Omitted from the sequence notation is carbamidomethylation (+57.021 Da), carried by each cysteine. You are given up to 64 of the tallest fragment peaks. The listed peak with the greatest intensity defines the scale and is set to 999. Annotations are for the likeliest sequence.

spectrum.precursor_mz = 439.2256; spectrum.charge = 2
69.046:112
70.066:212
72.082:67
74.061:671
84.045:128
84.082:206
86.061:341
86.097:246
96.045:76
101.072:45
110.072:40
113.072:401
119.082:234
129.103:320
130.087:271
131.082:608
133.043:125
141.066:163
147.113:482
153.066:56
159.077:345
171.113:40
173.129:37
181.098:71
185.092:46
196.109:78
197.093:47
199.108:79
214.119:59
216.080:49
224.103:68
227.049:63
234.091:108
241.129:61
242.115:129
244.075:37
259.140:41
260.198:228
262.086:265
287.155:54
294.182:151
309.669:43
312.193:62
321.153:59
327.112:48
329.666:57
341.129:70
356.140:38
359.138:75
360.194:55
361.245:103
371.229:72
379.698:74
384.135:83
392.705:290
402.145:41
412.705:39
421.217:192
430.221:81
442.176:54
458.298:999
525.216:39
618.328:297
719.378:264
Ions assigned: 147.113 y1; 260.198 y2; 361.245 y3; 458.298 y4; 618.328 y5; 309.669 y5^2+; 719.378 y6; 360.194 y6^2+; 159.077 b2; 129.103 y1-H2O; 130.087 y1-NH3; 141.066 b2-H2O; 242.115 b3-H2O; 402.145 b4-H2O; 131.082 a2; 430.221 p-H2O^2+; 171.113 int. PT-CO; 181.098 int. PT-H2O; 199.108 int. PT; 234.091 int. TC-CO; 244.075 int. TC-H2O; 262.086 int. TC; 294.182 int. PTL-H2O; 312.193 int. PTL; 341.129 int. TCP-H2O; 359.138 int. TCP; 70.066 immonium P; 74.061 immonium T; 84.082 immonium K-NH3; 86.097 immonium L/I; 133.043 immonium C(cam)
First choice: GTTCPTLK
Conf.: high
Modifications: only the fixed ones | Elemental formula: C36H64N10O13S | Theoretical neutral mass: 876.4375 Da | Share of listed intensity explained: 69% | Cleavages seen: 6 of 7 | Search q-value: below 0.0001 | Source protein: non-chaperonin molecular chaperone ATPase (FUG_LOCUS257980, A0A2H3GBU1) | Neutral mass: 876.437 Da | Stretches of unproven order: G1-T2

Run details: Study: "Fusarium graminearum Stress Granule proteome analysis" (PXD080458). The origin of the sample is Fusarium graminearum. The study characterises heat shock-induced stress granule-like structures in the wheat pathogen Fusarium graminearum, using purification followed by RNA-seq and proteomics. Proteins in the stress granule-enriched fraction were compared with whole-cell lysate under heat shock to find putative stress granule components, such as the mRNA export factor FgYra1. Recorded for this sample: extract: stress granule-enriched fraction. Protease used: trypsin. MS used: Q Exactive.